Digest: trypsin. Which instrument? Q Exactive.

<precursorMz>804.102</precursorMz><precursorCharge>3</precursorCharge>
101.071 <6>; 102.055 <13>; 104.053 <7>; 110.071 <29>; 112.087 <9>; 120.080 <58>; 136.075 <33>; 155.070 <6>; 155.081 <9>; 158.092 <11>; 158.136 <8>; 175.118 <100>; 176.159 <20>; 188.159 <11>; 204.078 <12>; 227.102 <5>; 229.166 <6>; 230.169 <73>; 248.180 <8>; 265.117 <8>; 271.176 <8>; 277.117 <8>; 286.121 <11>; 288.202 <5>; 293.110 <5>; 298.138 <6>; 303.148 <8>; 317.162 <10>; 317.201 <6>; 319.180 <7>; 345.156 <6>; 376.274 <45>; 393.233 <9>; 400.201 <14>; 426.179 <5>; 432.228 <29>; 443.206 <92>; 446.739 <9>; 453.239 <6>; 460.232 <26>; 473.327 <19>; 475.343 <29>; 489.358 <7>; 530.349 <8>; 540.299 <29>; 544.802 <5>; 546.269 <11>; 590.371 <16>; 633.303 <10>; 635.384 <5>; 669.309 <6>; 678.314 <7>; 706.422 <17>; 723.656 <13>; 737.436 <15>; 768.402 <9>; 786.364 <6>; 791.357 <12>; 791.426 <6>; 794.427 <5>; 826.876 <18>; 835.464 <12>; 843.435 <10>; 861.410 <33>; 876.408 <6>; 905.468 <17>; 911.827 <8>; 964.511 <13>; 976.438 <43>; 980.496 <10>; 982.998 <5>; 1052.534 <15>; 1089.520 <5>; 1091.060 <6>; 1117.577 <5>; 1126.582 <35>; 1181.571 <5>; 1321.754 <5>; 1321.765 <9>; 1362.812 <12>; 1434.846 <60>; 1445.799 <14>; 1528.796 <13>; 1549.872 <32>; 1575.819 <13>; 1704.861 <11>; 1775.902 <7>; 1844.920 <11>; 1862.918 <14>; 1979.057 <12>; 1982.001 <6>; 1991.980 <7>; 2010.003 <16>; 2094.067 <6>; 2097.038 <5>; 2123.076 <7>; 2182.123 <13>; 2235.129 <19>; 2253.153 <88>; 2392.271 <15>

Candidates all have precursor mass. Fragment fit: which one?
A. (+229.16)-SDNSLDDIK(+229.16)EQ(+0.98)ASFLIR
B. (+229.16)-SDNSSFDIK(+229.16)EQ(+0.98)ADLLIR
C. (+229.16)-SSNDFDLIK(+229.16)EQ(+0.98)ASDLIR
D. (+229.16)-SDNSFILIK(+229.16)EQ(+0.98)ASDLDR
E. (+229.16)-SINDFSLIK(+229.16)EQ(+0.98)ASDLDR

Best fit: A

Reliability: high, 99%
Peak labels: 175.118 -> y1; 288.202 -> y2; 635.384 -> y5; 706.422 -> y6; 835.464 -> y7; 964.511 -> y8; 1321.765 -> y9; 1434.846 -> y10; 1549.872 -> y11; 1979.057 -> y15; 2094.067 -> y16; 317.201 -> b1; 432.228 -> b2; 546.269 -> b3; 633.303 -> b4; 861.410 -> b6; 976.438 -> b7; 1089.520 -> b8; 1575.819 -> b10; 1704.861 -> b11; 1775.902 -> b12; 1862.918 -> b13; 2010.003 -> b14; 2123.076 -> b15; 158.092 -> y1-NH3; 271.176 -> y2-NH3; 1844.920 -> b13-H2O; 1991.980 -> b14-H2O; 1982.001 -> a14; 102.055 -> immonium E; 112.087 -> immonium R-NH3; 120.080 -> immonium F; 230.169 -> cleaved tag